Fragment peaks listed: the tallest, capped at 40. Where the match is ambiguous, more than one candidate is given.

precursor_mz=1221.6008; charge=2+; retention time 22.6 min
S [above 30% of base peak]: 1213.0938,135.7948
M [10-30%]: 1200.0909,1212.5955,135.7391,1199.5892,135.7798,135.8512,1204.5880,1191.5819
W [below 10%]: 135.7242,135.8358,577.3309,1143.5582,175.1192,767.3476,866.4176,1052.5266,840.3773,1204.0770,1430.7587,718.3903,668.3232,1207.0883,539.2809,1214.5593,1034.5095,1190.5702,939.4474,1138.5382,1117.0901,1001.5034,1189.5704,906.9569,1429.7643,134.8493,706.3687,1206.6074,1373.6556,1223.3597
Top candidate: (-17.03)-QFATAQHVSVHGYNGRETLTSR (confidence 90%)
Mods: cyclisation to pyroglutamate on the N-terminus
Share of listed intensity explained: 42%
Backbone bonds with an ion: 8 of 21
Protein match: Uncharacterized protein (Amuc_1656, B2UM31)
Residues: 52-73
Species: Akkermansia muciniphila
Measured neutral mass: 2441.187 Da
Order not fixed by the main ion series: Q1-Q6, S9-V10, G12-R16, T18-S21
Assignments: y1 = 175.1192; y5 = 577.3309; y6 = 706.3687; b7 = 767.3476; b8 = 866.4176; y16^2 = 906.9569; b10-H2O = 1034.5095; b10 = 1052.5266; b11 = 1189.5704; b11 13C = 1190.5702; precursor-H2O^2 = 1212.5955; precursor-NH3^2 = 1213.0938; y12-NH3 = 1373.6556

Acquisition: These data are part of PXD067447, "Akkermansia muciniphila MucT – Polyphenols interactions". Sample organism: Akkermansia muciniphila ATCC BAA-835. Sample details: strain: MucT (ATCC BAA-835); material: cells; medium: basal medium; treatment: vehicle control; time: 21 h. The digest was prepared with trypsin. The peptide ions were fragmented by HCD; the mass spectrometer was Orbitrap Exploris 480.